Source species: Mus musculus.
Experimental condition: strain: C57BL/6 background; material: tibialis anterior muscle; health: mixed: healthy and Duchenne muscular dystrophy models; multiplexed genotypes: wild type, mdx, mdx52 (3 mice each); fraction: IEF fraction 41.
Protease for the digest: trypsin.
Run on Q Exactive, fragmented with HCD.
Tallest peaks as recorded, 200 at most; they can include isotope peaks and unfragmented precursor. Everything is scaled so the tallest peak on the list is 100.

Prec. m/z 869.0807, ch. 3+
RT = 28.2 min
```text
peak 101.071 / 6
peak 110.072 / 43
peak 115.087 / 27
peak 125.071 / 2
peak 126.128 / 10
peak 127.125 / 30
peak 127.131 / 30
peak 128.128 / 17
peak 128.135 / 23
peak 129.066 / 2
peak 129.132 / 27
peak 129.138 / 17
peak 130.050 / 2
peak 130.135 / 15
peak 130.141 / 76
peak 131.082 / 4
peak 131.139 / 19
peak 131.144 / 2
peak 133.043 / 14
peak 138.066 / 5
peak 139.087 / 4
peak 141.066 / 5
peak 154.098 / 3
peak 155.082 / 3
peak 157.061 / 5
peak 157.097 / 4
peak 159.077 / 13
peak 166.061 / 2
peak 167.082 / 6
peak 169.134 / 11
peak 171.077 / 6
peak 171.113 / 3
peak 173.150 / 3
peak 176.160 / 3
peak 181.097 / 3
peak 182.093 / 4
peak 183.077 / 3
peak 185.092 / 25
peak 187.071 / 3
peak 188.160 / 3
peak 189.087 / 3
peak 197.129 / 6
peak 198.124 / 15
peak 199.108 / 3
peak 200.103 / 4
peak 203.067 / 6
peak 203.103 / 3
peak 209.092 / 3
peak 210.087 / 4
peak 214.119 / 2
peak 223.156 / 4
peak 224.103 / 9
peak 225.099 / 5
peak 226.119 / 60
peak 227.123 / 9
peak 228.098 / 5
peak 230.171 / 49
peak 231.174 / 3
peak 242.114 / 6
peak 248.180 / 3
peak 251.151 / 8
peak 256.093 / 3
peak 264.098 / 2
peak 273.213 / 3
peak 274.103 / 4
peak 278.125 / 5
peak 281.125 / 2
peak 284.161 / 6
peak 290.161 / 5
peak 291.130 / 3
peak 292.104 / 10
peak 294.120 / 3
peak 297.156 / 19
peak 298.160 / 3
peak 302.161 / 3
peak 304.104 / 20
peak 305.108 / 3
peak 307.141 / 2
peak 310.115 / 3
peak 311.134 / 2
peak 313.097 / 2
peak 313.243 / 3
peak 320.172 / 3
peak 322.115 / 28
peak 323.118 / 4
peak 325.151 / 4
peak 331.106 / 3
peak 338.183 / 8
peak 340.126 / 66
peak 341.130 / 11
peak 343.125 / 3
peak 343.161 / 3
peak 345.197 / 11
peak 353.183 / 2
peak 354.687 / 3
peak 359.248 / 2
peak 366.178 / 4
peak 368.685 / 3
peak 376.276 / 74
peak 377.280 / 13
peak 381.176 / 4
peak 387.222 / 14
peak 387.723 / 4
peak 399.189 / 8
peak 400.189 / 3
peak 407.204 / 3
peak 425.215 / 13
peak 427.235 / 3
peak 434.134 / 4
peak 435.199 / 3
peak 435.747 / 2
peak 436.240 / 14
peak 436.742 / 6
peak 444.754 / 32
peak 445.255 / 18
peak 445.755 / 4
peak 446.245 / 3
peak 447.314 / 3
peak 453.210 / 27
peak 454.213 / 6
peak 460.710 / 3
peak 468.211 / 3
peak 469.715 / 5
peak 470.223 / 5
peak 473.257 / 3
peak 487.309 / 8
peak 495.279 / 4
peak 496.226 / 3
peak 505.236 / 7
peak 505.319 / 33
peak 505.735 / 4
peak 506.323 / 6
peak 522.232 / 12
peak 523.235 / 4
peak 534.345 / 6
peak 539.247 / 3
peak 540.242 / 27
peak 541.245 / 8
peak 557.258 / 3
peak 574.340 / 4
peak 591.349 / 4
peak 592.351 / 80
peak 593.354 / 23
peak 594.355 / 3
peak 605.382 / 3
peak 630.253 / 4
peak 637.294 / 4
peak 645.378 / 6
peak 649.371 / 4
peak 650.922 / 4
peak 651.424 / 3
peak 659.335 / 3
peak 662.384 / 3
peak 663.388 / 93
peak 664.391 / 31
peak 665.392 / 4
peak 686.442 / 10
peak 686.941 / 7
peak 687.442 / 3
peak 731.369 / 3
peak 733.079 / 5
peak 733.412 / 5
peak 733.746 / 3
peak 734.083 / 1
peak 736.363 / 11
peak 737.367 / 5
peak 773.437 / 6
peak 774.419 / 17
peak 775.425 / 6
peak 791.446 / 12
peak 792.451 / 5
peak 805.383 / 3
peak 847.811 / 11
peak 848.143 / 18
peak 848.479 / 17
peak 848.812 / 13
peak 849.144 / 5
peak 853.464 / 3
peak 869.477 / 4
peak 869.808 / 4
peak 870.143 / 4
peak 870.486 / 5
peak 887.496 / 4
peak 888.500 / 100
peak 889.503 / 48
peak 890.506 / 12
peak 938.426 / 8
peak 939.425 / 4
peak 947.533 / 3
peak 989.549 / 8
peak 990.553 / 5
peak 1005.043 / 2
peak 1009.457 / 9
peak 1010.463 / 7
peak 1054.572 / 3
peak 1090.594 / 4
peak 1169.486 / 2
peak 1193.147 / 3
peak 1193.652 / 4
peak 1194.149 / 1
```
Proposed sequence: DSHISPVSDAC[Carbamidomethyl]STGTTTPQASEK[TMT6plex] (confidence 0.99)
Modified residues: carbamidomethylation on C11 and a TMT 6/10/11-plex tag on K23 | Elemental formula: C103[13C]4H174N29[15N]O43S | Theoretical neutral mass: 2604.2176 Da | Error: +1.0 ppm | Backbone bonds with an ion: 17 of 22 | Protein: Nascent polypeptide-associated complex subunit alpha, muscle-specific form (Naca, P70670) | Residues: 1753-1775
Ions assigned: 888.500 -> y6 | 663.388 -> y4 | 592.351 -> y3 | 130.141 -> tag reporter | 376.276 -> y1 | 340.126 -> b3 | 226.119 -> int(PQ) | 230.171 -> whole tag | 889.503 -> y6 13C | 110.072 -> imm H | 505.319 -> y2 | 444.754 -> y6^2 | 664.391 -> y4 13C | 127.131 -> tag reporter | 127.125 -> tag reporter | 322.115 -> b3-18 | 453.210 -> b4 | 129.132 -> tag reporter | 540.242 -> b5 | 185.092 -> int(SP) | 593.354 -> y3 13C | 128.135 -> tag reporter | 297.156 -> int(PQA) | 131.139 -> tag reporter | 445.255 -> y6^2 13C | 129.138 -> tag reporter | 774.419 -> y5-17 | 128.128 -> tag reporter | 198.124 -> int(PQ-28) | 130.135 -> tag reporter | 133.043 -> imm C(cam) | 436.240 -> y6-17^2 | 387.222 -> y5-18^2 | 377.280 -> y1 13C | 425.215 -> a4 | 159.077 -> int(TG) | 791.446 -> y5 | 522.232 -> b5-18 | 890.506 -> y6 13C2 | 169.134 -> int(PV-28) | 341.130 -> b3 13C | 736.363 -> b7 | 126.128 -> tag reporter | 1009.457 -> b10 | 227.123 -> int(PQ) 13C | 541.245 -> b5 13C | 338.183 -> int(SHI) | 399.189 -> int(PVSD) | 989.549 -> y7 | 938.426 -> b9 | 487.309 -> y2-18 | 251.151 -> int(HI) | 1010.463 -> b10 13C | 505.236 -> b10^2 | 454.213 -> b4 13C | 645.378 -> y4-18 | 775.425 -> y5-17 13C | 197.129 -> int(PV) | 203.067 -> b2 | 171.077 -> int(ST-18) | 506.323 -> y2 13C | 167.082 -> int(SP-18) | 436.742 -> y6-17^2 13C | 773.437 -> y5-18 | 284.161 -> int(SPV) | 101.071 -> imm Q | 737.367 -> b7 13C | 792.451 -> y5 13C | 225.099 -> int(SH) | 141.066 -> int(TG-18) | 469.715 -> b9^2 | 990.553 -> y7 13C | 470.223 -> int(PVSDA) | 939.425 -> b9 13C | 574.340 -> y3-18 | 323.118 -> b3-18 13C | 200.103 -> int(QA) | 387.723 -> y5-18^2 13C | 223.156 -> int(HI-28) | 495.279 -> y7^2 | 1090.594 -> y8 | 445.755 -> y6^2 13C2 | 157.097 -> int(SP-28) | 505.735 -> b10^2 13C | 637.294 -> b6 | 274.103 -> int(SDA) | 434.134 -> int(SDAC[Carbamidomethyl]) | 523.235 -> b5-18 13C | 131.082 -> int(TG-28) | 665.392 -> y4 13C2 | 630.253 -> int(PVSDAC[Carbamidomethyl]) | 594.355 -> y3 13C2 | 256.093 -> int(SDA-18) | 496.226 -> b10-18^2 | 189.087 -> int(ST) | 199.108 -> int(TP) | 231.174 -> whole tag 13C | 320.172 -> int(SHI-18) | 460.710 -> b9-18^2 | 187.071 -> int(DA) | 181.097 -> int(TP-18) | 171.113 -> int(TP-28) | 435.199 -> b4-18 | 298.160 -> int(PQA) 13C | 368.685 -> b7^2 | 400.189 -> int(PVSD) 13C | 805.383 -> b8-18 | 203.103 -> int(TT) | 1169.486 -> b11 | 359.248 -> y1-17 | 435.747 -> y6-18^2 | 131.144 -> tag reporter